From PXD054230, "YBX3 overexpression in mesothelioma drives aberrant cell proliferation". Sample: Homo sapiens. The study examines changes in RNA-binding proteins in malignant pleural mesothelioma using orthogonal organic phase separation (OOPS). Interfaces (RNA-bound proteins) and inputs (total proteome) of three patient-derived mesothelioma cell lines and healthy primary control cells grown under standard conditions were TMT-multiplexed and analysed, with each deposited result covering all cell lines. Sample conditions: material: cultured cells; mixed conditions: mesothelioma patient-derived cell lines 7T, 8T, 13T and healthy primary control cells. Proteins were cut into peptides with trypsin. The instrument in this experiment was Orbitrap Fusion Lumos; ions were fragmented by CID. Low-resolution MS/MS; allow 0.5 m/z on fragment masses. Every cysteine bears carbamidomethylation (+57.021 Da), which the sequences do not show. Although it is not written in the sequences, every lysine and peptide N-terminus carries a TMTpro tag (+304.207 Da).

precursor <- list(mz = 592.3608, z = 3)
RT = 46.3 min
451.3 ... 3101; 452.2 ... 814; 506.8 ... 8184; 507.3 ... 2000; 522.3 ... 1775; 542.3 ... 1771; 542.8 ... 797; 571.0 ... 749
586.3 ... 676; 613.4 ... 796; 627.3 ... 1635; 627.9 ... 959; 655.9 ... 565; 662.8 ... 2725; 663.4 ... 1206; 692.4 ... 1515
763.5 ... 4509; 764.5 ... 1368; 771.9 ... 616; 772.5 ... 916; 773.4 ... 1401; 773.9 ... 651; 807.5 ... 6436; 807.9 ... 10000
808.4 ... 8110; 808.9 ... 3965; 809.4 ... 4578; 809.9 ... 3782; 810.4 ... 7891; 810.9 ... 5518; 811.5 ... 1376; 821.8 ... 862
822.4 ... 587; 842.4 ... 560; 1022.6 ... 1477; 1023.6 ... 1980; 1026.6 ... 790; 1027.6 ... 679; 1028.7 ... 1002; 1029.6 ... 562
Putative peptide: CKDAGLAK
Probability: 99%
Not ruled out: nothing close
Modified residues: only the fixed ones
Precursor mass error: +0.7 ppm
Share of listed intensity explained: 29%
Cleavages seen: 6 of 7
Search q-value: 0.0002
Neutral mass: 1774.061 Da
Fragment assignments:
451.3	y1
522.3	y2
692.4	y4
763.5	y5
655.9	y7++
506.8	b3++
542.3	b4++
571.0	b5++
627.3	b6++
662.8	b7++
452.2	y1 13C
764.5	y5 13C